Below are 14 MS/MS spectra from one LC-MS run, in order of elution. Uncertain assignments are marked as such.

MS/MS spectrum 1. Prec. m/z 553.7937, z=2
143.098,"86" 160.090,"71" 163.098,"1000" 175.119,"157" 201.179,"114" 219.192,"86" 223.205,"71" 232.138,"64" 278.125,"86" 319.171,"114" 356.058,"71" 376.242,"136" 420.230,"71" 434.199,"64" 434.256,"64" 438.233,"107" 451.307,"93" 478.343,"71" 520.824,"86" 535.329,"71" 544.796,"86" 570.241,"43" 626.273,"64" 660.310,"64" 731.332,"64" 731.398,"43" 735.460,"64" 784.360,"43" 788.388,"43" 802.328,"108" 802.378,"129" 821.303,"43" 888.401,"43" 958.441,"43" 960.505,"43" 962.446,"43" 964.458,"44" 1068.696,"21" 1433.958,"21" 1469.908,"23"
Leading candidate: [+304.2054]-AAPEDSGR (0.90)
Peak annotations:
175.119 → y1
232.138 → y2
319.171 → y3
434.199 → y4
731.332 → y7

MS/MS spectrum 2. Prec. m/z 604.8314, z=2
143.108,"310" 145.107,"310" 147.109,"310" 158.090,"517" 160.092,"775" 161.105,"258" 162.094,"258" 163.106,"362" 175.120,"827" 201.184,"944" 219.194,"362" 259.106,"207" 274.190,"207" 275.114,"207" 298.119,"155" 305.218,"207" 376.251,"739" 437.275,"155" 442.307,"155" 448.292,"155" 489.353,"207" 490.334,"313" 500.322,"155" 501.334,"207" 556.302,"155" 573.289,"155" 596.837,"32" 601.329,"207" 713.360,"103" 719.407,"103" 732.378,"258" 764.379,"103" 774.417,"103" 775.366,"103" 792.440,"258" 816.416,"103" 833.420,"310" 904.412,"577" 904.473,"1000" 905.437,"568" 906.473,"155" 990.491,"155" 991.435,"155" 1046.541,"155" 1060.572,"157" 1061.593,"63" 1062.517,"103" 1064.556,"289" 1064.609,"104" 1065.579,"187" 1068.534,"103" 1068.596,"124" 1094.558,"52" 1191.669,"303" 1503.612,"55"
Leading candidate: no reliable match

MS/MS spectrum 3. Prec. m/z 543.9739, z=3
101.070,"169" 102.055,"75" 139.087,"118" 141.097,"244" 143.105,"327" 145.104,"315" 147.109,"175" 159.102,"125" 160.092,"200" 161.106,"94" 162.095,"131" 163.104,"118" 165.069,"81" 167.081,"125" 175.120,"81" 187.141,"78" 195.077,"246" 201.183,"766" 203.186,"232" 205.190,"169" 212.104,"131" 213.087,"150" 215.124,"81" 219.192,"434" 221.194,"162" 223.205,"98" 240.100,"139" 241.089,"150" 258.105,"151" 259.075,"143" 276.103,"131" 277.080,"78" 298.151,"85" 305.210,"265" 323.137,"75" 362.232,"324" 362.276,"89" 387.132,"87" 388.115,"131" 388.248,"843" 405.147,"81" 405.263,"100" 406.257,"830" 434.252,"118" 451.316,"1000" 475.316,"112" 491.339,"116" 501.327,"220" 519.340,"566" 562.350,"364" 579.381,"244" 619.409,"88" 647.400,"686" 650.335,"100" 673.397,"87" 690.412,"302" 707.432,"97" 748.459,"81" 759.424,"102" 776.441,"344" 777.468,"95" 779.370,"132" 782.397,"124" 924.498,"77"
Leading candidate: [+304.2054]-TIQEM[+15.9949]QQK[+304.2054] (0.99)
Peak annotations:
101.070 → immonium Q
102.055 → immonium E
305.210 → tag ion
406.257 → b1
451.316 → y1
501.327 → b2-H2O
519.340 → b2
562.350 → y2-NH3
619.409 → a3
647.400 → b3
707.432 → y3
776.441 → b4

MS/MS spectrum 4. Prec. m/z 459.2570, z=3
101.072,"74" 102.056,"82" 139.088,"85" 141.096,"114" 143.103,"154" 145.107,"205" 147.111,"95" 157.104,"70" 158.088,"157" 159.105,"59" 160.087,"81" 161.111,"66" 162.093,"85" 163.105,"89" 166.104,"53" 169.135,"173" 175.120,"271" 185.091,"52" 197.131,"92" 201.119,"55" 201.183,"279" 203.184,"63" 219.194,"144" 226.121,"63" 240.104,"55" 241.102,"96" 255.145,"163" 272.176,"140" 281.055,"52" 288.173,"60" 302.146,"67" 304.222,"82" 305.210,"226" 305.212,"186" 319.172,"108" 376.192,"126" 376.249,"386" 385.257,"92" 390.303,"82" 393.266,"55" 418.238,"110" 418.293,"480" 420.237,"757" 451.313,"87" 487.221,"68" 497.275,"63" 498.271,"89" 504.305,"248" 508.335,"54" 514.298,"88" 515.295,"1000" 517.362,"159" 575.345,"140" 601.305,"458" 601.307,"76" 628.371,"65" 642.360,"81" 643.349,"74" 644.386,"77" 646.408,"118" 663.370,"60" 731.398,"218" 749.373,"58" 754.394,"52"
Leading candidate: [+304.2054]-IVEEPQSNR (0.60)
Peak annotations:
101.072 → immonium Q
102.056 → immonium E
175.120 → y1
305.212 → tag ion
376.192 → y3
390.303 → a1
418.293 → b1
487.221 → y4-NH3
517.362 → b2
601.305 → y5
646.408 → b3

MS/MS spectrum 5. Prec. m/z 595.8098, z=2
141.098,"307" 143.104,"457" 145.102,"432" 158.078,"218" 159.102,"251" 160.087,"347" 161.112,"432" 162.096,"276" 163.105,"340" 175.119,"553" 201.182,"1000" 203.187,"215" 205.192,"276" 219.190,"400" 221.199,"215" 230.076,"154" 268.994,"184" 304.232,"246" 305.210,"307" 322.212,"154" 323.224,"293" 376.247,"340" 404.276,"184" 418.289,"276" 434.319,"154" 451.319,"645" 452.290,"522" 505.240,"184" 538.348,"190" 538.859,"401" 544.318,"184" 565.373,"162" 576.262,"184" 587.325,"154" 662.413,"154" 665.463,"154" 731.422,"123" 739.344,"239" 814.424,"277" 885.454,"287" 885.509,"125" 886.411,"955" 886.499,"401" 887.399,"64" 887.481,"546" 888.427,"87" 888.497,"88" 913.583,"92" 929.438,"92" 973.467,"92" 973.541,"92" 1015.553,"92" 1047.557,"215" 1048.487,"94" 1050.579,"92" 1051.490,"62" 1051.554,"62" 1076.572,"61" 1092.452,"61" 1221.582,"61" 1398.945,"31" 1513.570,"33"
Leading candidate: no reliable match

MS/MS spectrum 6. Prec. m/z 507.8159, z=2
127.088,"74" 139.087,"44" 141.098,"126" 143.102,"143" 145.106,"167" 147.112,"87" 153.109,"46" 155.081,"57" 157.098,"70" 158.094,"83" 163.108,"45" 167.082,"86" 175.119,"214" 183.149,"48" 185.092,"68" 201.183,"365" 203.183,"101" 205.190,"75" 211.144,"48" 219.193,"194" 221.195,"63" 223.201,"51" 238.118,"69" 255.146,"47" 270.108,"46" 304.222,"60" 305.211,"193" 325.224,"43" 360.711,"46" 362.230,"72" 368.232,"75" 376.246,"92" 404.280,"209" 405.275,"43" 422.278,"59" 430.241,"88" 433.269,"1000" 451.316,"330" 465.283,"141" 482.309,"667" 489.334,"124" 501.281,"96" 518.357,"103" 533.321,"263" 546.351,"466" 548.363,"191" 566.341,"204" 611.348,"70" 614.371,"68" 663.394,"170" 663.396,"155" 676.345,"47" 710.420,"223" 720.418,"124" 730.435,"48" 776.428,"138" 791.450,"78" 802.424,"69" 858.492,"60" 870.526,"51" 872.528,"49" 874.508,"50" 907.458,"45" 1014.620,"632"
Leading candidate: no peptide assigned

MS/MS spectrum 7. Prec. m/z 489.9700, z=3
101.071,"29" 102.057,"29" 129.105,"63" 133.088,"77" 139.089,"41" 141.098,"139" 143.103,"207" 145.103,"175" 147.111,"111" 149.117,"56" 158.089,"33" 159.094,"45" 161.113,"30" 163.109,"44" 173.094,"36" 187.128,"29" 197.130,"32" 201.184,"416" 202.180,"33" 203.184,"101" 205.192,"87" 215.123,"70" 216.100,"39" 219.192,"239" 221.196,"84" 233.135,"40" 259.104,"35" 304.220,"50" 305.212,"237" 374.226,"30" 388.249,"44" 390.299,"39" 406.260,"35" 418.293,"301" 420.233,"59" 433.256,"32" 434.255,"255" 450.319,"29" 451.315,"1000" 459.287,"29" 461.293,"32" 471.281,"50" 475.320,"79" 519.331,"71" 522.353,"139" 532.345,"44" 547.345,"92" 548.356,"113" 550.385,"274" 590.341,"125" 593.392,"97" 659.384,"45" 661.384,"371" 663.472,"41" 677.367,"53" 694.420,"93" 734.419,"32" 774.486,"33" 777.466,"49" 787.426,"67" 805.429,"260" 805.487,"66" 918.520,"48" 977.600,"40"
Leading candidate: [+304.2054]-LGDSQLVK[+304.2054] (0.95)
Peak annotations:
101.071 → immonium Q
305.212 → tag ion
390.299 → a1
418.293 → b1
451.315 → y1
475.320 → b2
550.385 → y2
590.341 → b3
663.472 → y3
677.367 → b4
774.486 → y4-NH3
787.426 → b5-H2O
805.429 → b5
918.520 → b6

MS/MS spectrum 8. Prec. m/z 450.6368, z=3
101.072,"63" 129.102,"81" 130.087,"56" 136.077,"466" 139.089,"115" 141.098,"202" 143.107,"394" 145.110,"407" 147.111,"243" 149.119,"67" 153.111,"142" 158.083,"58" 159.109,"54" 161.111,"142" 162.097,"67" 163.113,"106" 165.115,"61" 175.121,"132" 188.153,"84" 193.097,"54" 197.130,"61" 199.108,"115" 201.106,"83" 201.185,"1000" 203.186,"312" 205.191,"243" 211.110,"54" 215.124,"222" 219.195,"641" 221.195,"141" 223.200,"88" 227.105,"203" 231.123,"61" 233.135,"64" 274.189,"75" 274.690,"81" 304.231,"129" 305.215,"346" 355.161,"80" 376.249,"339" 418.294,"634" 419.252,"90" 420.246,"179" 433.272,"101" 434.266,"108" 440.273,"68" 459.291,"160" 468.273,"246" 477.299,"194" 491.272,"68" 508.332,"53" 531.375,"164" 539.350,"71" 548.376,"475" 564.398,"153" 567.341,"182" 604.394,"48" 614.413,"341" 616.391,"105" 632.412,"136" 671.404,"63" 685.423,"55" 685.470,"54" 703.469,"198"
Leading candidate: not identified

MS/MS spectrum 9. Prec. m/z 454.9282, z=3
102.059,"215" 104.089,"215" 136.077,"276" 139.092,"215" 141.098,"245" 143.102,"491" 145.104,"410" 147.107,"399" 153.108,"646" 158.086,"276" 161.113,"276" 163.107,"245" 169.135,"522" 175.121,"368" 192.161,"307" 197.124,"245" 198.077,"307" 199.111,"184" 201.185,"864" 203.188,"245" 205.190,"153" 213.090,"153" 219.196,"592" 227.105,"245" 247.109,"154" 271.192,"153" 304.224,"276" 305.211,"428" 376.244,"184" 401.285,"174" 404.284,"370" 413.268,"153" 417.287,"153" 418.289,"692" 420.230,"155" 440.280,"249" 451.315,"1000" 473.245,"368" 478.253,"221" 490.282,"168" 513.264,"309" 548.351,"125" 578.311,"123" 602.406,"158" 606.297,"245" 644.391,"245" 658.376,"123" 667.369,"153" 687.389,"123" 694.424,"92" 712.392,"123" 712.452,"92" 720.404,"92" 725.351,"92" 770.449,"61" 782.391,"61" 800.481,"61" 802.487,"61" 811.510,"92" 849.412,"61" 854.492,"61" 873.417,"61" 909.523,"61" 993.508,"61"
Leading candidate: [+304.2054]-IPEIQATMR (0.50)
Peak annotations:
175.121 → y1
305.211 → tag ion
418.289 → b1
473.245 → y8²⁺
478.253 → y4
606.297 → y5
644.391 → b3

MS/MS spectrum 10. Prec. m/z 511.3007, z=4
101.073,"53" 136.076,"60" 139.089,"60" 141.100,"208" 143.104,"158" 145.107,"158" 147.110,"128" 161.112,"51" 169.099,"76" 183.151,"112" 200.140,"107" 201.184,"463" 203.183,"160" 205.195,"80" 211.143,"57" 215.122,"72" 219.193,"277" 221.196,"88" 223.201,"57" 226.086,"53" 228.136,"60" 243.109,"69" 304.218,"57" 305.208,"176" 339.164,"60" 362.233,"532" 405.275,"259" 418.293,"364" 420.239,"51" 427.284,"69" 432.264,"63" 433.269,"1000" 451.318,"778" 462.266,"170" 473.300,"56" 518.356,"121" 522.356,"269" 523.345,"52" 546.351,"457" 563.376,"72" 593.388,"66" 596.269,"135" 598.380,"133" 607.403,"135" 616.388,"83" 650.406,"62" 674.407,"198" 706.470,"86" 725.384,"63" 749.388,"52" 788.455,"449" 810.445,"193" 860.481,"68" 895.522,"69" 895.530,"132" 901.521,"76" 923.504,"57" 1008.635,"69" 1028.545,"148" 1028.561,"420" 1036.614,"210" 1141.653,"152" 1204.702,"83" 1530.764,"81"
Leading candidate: unidentified

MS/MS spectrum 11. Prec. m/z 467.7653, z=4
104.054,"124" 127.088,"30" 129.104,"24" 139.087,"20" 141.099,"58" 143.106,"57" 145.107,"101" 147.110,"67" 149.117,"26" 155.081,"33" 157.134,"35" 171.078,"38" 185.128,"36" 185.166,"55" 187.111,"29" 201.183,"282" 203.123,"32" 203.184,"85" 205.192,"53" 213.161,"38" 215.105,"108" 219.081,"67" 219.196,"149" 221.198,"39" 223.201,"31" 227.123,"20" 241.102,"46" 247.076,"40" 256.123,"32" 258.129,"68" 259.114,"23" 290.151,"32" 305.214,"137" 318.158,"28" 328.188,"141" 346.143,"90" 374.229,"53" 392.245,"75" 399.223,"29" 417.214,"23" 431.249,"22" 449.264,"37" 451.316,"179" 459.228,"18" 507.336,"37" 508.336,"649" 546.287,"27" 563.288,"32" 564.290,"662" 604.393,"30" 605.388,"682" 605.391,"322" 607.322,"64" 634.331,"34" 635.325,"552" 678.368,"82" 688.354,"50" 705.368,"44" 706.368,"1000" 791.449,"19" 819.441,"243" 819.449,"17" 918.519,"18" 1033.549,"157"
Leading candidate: not identified

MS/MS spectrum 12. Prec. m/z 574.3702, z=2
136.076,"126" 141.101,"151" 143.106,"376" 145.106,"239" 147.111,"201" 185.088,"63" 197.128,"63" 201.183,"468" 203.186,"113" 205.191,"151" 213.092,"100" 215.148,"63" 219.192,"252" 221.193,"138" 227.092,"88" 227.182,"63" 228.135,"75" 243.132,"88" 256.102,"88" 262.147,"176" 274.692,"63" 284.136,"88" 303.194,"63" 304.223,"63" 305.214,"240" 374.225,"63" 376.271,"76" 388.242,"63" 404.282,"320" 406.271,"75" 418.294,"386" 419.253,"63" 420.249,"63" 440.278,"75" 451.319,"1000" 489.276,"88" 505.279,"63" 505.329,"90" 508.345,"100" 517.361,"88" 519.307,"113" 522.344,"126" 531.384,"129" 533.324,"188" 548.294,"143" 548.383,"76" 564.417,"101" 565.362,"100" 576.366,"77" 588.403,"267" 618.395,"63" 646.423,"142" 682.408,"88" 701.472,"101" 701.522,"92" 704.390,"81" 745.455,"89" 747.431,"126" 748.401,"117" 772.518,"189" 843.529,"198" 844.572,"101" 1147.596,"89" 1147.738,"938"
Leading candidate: none found

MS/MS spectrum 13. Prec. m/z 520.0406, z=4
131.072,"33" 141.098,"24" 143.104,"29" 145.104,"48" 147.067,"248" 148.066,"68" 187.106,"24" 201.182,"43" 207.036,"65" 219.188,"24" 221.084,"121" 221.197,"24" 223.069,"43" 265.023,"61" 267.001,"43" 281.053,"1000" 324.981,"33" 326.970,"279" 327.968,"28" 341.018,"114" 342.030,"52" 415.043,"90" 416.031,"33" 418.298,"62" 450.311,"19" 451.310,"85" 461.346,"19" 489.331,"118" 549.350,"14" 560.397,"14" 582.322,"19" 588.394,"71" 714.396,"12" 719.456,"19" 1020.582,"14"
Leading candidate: [+304.2054]-IAVFYVAEGQEDK[+304.2054] (0.30)
Peak annotations:
418.298 → b1
451.310 → y1
461.346 → a2
489.331 → b2
560.397 → a3
588.394 → b3

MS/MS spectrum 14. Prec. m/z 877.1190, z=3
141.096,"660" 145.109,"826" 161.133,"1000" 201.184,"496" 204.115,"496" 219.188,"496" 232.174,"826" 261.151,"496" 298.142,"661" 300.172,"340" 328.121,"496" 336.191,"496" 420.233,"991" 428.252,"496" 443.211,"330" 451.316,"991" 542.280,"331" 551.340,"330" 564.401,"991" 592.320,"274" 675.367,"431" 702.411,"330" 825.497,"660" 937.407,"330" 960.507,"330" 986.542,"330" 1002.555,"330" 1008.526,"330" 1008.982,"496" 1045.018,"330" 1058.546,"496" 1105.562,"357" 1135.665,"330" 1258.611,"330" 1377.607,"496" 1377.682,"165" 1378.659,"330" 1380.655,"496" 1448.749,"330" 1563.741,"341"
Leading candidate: [+304.2054]-DPTGM[+15.9949]DPDDIWQLSSSLK[+304.2054] (0.70)
Peak annotations:
420.233 → b1
451.316 → y1
564.401 → y2
675.367 → b4
825.497 → y5
937.407 → b6
1105.562 → y17²⁺
1377.607 → b10

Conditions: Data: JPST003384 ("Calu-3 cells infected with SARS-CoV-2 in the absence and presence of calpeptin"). The material is from Homo sapiens. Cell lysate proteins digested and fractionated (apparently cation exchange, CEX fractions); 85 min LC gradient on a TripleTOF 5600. Conditions of this sample: strain: Calu-3; material: cells. Proteins were digested with trypsin. Analysis was carried out on TripleTOF 5600.